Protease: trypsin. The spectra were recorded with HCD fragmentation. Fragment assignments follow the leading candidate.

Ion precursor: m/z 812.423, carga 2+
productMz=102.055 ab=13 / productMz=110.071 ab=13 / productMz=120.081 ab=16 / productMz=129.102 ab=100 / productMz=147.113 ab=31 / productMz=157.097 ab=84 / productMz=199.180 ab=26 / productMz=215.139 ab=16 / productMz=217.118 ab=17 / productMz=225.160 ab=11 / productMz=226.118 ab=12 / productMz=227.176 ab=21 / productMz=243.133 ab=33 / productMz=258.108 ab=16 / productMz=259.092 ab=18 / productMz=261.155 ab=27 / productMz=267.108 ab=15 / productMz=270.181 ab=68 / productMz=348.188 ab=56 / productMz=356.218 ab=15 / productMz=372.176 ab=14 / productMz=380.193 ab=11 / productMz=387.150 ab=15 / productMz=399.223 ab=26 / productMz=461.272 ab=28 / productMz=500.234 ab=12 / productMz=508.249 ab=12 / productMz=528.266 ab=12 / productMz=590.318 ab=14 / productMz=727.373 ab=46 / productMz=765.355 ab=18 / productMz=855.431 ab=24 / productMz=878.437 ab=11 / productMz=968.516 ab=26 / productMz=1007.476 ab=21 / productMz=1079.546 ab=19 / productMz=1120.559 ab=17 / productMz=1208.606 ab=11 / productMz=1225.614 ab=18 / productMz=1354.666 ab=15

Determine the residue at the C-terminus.
Lysine, K.

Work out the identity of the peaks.
y(1) +K 147.113 | y(2) +N 261.155 | y(3) +S 348.188 | y(4) +I 461.272 | y(5) +E 590.318 | y(6) +H 727.373 | y(7) +Q 855.431 | y(8) +L 968.516 | y(10) +EQ 1225.614 | y(11) +E 1354.666 | b(1) +[Carbamyl]-L 157.097 | b(2) +L 270.181 | b(3) +E 399.223 | b(4) +E 528.266 | y(9)-NH3 1079.546 | a(1) 129.102 | internal LE-CO 215.139 | internal LE 243.133 | internal EQ 258.108 | internal EE 259.092 | internal HE 267.108 | internal LEE 372.176 | internal HEI 380.193 | internal EEQ 387.150 | internal LEEQ 500.234 | internal LQHE 508.249 | Imm-E 102.055 | Imm-H 110.071

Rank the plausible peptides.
{"[Carbamyl]-LLEEQLQHEISNK": "almost certain"}

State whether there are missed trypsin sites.
The peptide contains none.